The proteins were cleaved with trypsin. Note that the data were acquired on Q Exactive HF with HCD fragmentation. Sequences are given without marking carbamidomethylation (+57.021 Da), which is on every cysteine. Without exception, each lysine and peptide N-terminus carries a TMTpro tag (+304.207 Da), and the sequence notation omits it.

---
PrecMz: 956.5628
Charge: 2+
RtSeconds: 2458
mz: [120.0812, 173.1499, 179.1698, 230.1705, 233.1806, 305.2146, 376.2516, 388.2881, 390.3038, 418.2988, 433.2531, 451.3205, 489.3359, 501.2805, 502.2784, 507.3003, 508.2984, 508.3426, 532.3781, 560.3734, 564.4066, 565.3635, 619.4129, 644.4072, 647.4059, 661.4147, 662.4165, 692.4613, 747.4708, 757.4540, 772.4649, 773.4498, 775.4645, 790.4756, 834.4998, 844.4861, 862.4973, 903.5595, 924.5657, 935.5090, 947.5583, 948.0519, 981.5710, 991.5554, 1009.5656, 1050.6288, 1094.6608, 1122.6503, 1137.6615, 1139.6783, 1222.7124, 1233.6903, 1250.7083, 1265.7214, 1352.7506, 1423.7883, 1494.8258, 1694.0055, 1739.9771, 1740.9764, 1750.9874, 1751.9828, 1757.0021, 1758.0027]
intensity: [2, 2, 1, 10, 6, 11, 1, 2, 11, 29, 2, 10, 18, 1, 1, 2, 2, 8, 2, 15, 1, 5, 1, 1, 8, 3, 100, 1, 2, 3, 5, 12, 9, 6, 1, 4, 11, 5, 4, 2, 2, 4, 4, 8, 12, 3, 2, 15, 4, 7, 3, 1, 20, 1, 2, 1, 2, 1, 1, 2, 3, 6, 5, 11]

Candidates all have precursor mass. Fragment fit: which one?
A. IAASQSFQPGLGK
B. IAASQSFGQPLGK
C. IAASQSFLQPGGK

Answer: C

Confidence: 0.99
Fragment assignments: y1 at 451.3205 | y2 at 508.3426 | y3 at 565.3635 | y4 at 662.4165 | y5 at 790.4756 | y6 at 903.5595 | y7 at 1050.6288 | y8 at 1137.6615 | y9 at 1265.7214 | y10 at 1352.7506 | y11 at 1423.7883 | y12 at 1494.8258 | b1 at 418.2988 | b2 at 489.3359 | b3 at 560.3734 | b4 at 647.4059 | b5 at 775.4645 | b6 at 862.4973 | b7 at 1009.5656 | b8 at 1122.6503 | b9 at 1250.7083 | y4-H2O at 644.4072 | y5-NH3 at 773.4498 | b5-H2O at 757.4540 | b6-H2O at 844.4861 | b7-H2O at 991.5554 | b9-NH3 at 1233.6903 | a1 at 390.3038 | a3 at 532.3781 | a4 at 619.4129 | a5 at 747.4708 | a6 at 834.4998 | a7 at 981.5710 | a8 at 1094.6608 | a9 at 1222.7124 | prec-H2O²⁺ at 947.5583 | prec-NH3²⁺ at 948.0519 | imm F at 120.0812 | cleaved tag at 305.2146